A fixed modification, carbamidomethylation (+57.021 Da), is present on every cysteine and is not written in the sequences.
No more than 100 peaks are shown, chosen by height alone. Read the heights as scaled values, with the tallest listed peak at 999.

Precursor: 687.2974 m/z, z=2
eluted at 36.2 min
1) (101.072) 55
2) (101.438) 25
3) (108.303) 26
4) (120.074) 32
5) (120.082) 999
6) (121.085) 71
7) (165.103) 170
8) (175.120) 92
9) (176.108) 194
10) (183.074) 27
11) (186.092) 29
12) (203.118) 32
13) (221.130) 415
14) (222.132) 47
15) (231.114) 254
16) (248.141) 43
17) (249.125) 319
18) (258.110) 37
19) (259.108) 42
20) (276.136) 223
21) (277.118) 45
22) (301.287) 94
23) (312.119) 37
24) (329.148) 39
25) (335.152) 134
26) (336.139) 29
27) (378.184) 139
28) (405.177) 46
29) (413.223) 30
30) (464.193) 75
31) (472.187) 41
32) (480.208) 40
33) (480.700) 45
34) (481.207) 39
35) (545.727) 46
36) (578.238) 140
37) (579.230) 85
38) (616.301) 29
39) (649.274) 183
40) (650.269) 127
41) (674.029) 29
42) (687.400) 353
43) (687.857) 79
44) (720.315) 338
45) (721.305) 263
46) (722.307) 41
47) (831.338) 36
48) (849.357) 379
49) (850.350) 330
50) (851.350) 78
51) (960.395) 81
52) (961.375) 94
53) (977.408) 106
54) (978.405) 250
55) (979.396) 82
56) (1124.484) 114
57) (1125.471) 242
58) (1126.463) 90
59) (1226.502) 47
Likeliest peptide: FTFQ[Deamidated]EAANECR (0.98)
Modifications: deamidation on Q4 | Error: +6.2 ppm | Bond coverage: 9 of 10 | Species: Homo sapiens
Fragment assignments: F immonium 120.082 | a2 221.130 | y7 849.357 | y6 720.315 | b2 249.125 | b2-H2O 231.114 | y8 978.405 | y9 1125.471 | y5 649.274 | y4 578.238 | b3-H2O 378.184 | y2 335.152 | y8-NH3 961.375 | y1 175.120 | y8-H2O 960.395 | y3 464.193 | F immonium isotope 121.085 | a2 isotope 222.132 | y8-H2O²⁺ 480.700 | int FQ[Deamidated] 277.118 | y8-H2O²⁺ isotope 481.207

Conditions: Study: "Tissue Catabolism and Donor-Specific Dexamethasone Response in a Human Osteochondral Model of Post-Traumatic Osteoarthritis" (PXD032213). The sample was prepared from Homo sapiens. Recorded for this sample: material: explant culture medium; clinical group: normal (Collins grade 0-1); treatment: mechanical injury + TNF-alpha/IL-6/sIL-6R; dose: 60% strain impact; 25 ng/mL TNF-alpha + 50 ng/mL IL-6 + 250 ng/mL sIL-6R; time: pooled medium days 3-21; medium: low-glucose phenol red-free DMEM. Digestion protease: trypsin. Fragmentation by HCD; spectra measured on Q Exactive HF-X.